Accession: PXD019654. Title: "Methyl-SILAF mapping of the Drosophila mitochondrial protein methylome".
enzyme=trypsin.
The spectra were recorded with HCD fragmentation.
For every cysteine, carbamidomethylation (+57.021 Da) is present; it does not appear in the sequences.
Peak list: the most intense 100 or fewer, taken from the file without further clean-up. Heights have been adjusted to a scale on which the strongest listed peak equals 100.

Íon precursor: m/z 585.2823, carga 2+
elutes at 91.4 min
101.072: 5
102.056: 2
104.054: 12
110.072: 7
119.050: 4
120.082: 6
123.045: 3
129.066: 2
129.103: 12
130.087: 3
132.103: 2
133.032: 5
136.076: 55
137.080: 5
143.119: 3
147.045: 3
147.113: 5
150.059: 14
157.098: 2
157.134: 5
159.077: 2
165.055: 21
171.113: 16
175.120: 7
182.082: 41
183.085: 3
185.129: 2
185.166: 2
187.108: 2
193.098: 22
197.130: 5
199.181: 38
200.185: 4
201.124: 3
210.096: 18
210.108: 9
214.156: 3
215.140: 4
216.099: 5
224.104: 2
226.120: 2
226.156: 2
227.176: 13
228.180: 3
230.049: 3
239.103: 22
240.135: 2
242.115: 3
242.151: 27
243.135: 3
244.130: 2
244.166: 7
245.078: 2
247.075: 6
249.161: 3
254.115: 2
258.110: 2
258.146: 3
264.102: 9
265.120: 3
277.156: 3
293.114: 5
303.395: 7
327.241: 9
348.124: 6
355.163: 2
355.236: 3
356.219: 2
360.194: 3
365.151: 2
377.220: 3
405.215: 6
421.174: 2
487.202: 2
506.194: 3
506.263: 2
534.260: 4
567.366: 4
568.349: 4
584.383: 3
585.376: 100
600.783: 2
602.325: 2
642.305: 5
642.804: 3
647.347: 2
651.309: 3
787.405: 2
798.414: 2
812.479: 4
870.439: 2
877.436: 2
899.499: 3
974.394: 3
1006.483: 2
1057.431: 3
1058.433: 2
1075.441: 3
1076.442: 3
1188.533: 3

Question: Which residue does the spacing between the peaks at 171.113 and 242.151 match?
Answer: Spacing 71.038 -> alanine (A), residue mass 71.037.

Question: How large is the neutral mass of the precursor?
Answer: That works out to 1168.550 Da: (m/z − 1.00728) × 2.

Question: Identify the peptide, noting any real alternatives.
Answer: IGAIYEGTTNM
P(correct): 0.99

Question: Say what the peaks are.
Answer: 102.056 imm. E, 104.054 imm. M, 136.076 imm. Y, 137.080 imm. Y M+1, 143.119 a2, 150.059 y1, 171.113 b2, 214.156 a3, 242.151 b3, 247.075 y2-NH3, 264.102 y2, 327.241 a4, 348.124 y3-NH3, 355.236 b4, 365.151 y3, 405.215 internal-GAIY, 506.194 y5-NH3, 647.347 b6, 787.405 b8-H2O

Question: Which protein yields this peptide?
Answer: Short/branched chain specific acyl-CoA dehydrogenase, mitochondrial (CG3902, Q95U46), residues 389 to 399; the same sequence is also encoded elsewhere (other genes: 1).

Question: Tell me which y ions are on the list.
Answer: y1, y2 and y3.